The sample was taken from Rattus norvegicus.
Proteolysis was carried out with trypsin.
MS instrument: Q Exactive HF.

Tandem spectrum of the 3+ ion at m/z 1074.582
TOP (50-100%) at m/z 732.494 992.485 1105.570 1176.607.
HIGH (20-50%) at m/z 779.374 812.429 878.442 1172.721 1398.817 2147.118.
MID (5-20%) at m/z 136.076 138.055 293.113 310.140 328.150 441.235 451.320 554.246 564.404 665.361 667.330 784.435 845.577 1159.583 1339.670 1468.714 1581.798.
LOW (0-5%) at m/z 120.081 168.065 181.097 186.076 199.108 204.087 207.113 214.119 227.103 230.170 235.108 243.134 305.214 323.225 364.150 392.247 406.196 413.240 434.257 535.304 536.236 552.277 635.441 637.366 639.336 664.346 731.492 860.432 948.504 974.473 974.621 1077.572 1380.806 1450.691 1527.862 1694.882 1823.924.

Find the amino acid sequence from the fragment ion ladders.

The precursor m/z of 1074.582 at charge 3+ translates to a neutral mass of 3220.724 Da.

y ladder from the C-terminus, baseline water + proton = 19.018:
y1 451.320: +432.302 = K(+304.21)
y2 564.404: +113.084 = L/I
y3 635.441: +71.037 = A
y4 732.494: +97.053 = P
y5 845.577: +113.083 = L/I
y6 974.621: +129.044 = E
y8 1172.721: +198.100 = possibly P + T (order not shown)
y10 1398.817: +226.096 = possibly E + P (order not shown)
y11 1527.862: +129.045 = E
How far from the last y ion to MH+? 1693.87 = a gap (residues unknown)

b ions in order from the N-terminus, measured from a proton (1.007):
b1 434.257: +433.250 = E with the terminal +304.21
b2 535.304: +101.047 = T
b3 664.346: +129.042 = E
b4 779.374: +115.028 = D
b5 878.442: +99.068 = V
b6 992.485: +114.043 = N
b7 1105.570: +113.085 = L/I
b8 1176.607: +71.037 = A
b9 1339.670: +163.063 = Y
b10 1468.714: +129.044 = E
b11 1581.798: +113.084 = L/I
b12 1694.882: +113.084 = L/I
b13 1823.924: +129.042 = E

From these steps alone: [TMTpro]-ETEDVNLAYELLE<226.096><198.100>ELPALK[TMTpro]. L = Leu or Ile.

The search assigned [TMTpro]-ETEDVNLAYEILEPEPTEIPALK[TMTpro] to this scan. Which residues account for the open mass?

PE weighs 226.095, for the gap of 226.096.
PT weighs 198.100, for the gap of 198.100.
The peptide's calculated mass is 3220.725 Da.

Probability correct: 99%
Peak labels:
  451.320 y1
  564.404 y2
  635.441 y3
  732.494 y4
  845.577 y5
  974.621 y6
  1172.721 y8
  1398.817 y10
  1527.862 y11
  434.257 b1
  535.304 b2
  664.346 b3
  779.374 b4
  878.442 b5
  992.485 b6
  1105.570 b7
  1176.607 b8
  1339.670 b9
  1468.714 b10
  1581.798 b11
  1694.882 b12
  1823.924 b13
  1380.806 y10-H2O
  860.432 b5-H2O
  974.473 b6-H2O
  1159.583 b8-NH3
  1450.691 b10-H2O
  1077.572 a7
  181.097 internal-PT-H2O
  199.108 internal-PT
  207.113 internal-AY-CO
  214.119 internal-VN
  227.103 internal-EP
  235.108 internal-AY
  243.134 internal-EI
  293.113 internal-YE
  310.140 internal-EPT-H2O
  328.150 internal-EPT
  364.150 internal-AYE
  406.196 internal-YEI
  441.235 internal-PTEI
  554.246 internal-PEPTE
  667.330 internal-PEPTEI
  136.076 imm. Y
  305.214 intact tag